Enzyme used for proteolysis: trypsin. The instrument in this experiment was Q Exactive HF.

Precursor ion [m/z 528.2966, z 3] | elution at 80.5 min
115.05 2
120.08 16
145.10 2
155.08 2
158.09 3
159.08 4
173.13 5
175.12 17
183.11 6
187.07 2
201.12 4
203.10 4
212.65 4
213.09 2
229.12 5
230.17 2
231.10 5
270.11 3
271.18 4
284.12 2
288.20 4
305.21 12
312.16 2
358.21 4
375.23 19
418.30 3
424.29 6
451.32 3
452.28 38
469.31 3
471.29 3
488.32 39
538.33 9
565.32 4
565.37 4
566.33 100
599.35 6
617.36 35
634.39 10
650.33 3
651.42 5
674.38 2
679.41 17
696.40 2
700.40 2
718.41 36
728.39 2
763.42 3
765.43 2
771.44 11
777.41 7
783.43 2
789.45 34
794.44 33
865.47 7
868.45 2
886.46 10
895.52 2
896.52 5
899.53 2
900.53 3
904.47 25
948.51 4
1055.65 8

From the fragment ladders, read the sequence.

With m/z 528.2966 and charge 3+, the precursor has a neutral mass of 1581.868 Da.

The y ladder begins at 19.018 (water plus a proton) and is read from the C-terminus:
y1 175.12: +156.10 = R
y2 288.20: +113.08 = L/I
y3 375.23: +87.03 = S
y4 488.32: +113.09 = L/I
y5 617.36: +129.04 = E
y6 718.41: +101.05 = T
y7 789.45: +71.04 = A
y8 904.47: +115.02 = D
Final y -> MH+: 678.41 = residues not identified by this step

b series, reading in from the N-terminus, initial value a proton (1.007):
b1 452.28: +451.27 = F with the terminal +304.21
b2 566.33: +114.05 = N
b3 679.41: +113.08 = L/I
b4 794.44: +115.03 = D
b5 865.47: +71.03 = A

For the matched peptide, (+304.21)-FNLDATELSIR, the calculated mass is 1581.869 Da. The steps do not tell L from I, so the letters chosen there are not shown by the ladders.

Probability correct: 99%
Identified fragments:
120.08  immonium F
158.09  y1-NH3
159.08  int(DA-CO)
173.13  int(LS-CO)
175.12  y1
183.11  int(LS-H2O)
187.07  int(DA)
201.12  int(LS)
203.10  int(TE-CO)
213.09  int(TE-H2O)
229.12  int(LD)
231.10  int(TE)
271.18  y2-NH3
288.20  y2
305.21  tag ion
358.21  y3-NH3
375.23  y3
424.29  a1
452.28  b1
471.29  y4-NH3
488.32  y4
538.33  a2
566.33  b2
599.35  y5-H2O
617.36  y5
651.42  a3
679.41  b3
700.40  y6-H2O
718.41  y6
771.44  y7-H2O
777.41  b4-NH3
789.45  y7
794.44  b4
865.47  b5
886.46  y8-H2O
904.47  y8
948.51  b6-H2O